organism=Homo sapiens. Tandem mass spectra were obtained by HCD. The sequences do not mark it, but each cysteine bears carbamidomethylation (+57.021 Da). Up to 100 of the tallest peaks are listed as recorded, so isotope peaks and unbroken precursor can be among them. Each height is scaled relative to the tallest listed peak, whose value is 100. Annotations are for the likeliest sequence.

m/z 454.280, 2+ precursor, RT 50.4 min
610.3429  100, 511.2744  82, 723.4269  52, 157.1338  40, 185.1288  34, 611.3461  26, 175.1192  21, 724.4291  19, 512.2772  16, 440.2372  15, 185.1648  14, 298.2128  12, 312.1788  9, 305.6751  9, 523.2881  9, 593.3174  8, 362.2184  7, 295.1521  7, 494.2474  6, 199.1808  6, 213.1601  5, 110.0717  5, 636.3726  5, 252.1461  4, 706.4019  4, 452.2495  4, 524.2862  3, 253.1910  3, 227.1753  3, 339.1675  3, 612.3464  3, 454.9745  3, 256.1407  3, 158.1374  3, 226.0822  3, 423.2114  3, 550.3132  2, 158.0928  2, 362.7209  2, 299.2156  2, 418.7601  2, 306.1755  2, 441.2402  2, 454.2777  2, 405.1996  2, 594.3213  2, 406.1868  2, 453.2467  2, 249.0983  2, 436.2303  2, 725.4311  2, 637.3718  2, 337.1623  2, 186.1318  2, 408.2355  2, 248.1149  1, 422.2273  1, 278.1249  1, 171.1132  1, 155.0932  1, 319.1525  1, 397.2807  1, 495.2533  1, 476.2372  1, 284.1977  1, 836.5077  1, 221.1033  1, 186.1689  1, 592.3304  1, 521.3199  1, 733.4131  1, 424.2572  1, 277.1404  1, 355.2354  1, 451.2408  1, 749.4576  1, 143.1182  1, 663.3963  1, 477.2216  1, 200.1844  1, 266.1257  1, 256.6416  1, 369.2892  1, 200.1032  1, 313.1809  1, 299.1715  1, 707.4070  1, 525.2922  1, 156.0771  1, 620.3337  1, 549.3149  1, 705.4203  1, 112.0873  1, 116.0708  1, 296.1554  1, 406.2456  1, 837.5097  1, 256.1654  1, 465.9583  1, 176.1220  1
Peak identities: y1 (175.1192); y2 (312.1788); y3 (440.2372); y4 (511.2744); y4++ (256.1407); y5 (610.3429); y5++ (305.6751); y6 (723.4269); y6++ (362.2184); y7 (836.5077); y7++ (418.7601); b2 (185.1288); b3 (298.2128); b4 (397.2807); y1-NH3 (158.0928); y2-NH3 (295.1521); y3-H2O (422.2273); y3-NH3 (423.2114); y4-NH3 (494.2474); y5-NH3 (593.3174); y6-NH3 (706.4019); a2 (157.1338); a4 (369.2892); parent++ (454.2777); int. VA-CO (143.1182); int. VA (171.1132); int. IV-CO (185.1648); int. LI-CO (199.1808); int. AQ (200.1032); int. IV (213.1601); int. LI (227.1753); int. QH (266.1257); int. IVA (284.1977); int. VAQ (299.1715); int. AQH (337.1623); int. VAQH (436.2303); imm(H) (110.0717); imm(R-NH3) (112.0873); a2 isotope (158.1374); y1 isotope (176.1220); b2 isotope (186.1318); int. IV-CO isotope (186.1689); int. LI-CO isotope (200.1844); y4++ isotope (256.6416); y2-NH3 isotope (296.1554); b3 isotope (299.2156); y5++ isotope (306.1755); y2 isotope (313.1809); y6++ isotope (362.7209); y3 isotope (441.2402); y4-NH3 isotope (495.2533); y4 isotope (512.2772); y5-NH3 isotope (594.3213); y5 isotope (611.3461); y5 2nd isotope (612.3464); y6-NH3 isotope (707.4070); y6 isotope (724.4291); y6 2nd isotope (725.4311); y7 isotope (837.5097)
Suggested sequence: ALIVAQHR, secure, 99%
Monoisotopic mass: 906.5399 Da; Backbone bonds with an ion: 7 of 7; Species: Homo sapiens; Precursor neutral mass: 906.545 Da; Residues the ladder does not order: none